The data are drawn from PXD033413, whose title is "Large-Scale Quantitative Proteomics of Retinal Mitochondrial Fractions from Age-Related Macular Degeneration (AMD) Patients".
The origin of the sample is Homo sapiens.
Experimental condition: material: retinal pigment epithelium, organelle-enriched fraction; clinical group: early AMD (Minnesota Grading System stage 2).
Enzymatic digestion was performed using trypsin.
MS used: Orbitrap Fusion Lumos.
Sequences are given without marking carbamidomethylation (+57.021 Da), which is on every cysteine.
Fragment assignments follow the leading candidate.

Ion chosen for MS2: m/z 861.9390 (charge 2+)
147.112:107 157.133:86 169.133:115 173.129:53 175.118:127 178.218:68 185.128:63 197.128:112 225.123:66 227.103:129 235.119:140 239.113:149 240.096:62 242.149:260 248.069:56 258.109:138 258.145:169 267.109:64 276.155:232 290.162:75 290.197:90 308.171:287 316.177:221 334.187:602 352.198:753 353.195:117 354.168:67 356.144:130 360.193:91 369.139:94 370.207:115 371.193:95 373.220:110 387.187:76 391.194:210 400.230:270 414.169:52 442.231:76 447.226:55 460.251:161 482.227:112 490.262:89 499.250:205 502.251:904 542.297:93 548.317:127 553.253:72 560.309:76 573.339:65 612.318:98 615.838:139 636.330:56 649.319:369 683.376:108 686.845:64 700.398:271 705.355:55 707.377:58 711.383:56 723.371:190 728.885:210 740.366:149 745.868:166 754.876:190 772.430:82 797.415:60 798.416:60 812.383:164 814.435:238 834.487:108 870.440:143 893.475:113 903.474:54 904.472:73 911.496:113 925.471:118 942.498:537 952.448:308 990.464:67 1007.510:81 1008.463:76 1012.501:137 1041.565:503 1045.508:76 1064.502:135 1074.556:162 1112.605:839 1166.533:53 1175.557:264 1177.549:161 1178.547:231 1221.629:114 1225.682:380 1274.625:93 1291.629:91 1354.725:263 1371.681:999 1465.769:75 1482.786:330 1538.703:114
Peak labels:
y1 +K: 147.112
y2 +E: 276.155
y4 +PE: 502.251
y5 +F: 649.319
y6 +Y: 812.383
y7 +L: 925.471
y8 +S: 1012.501
y9 +Y: 1175.557
y10 +V: 1274.625
y11 +P: 1371.681
y12^2 +H: 754.876
b3 +ITH: 352.198
b5 +PV: 548.317
b6 +Y: 711.383
b7 +S: 798.416
b8 +L: 911.496
b9 +Y: 1074.556
b10 +F: 1221.629
y2-18: 258.145
y3-18: 387.187
y12-18^2: 745.868
b2-18: 197.128
b3-18: 334.187
b8-18: 893.475
PEE internal: 356.144
PVY internal: 360.193
PVYS internal: 447.226
PVYSL internal: 560.309
PVYSLY internal: 723.371
Call: ITHPVYSLYFPEEK (prob. 99%)
Monoisotopic mass: 1721.8665 Da
Error: -1.8 ppm
Explained intensity: 39%
Backbone bonds with an ion: 11 of 13
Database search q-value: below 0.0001
Source protein: Translocation protein SEC63 homolog (SEC63, Q9UGP8)
Residues: 634-647
Protein's organism: Homo sapiens
Order not shown by the fragments: I1-T2, P11-E12
Probably co-isolated: AISCLNCMAQLSPTR/2 at m/z 861.41, with y1 175.118, b2 185.128, y3 373.220, y4 460.251, y5 573.339, y7 772.430, y8 903.474, y10 1177.549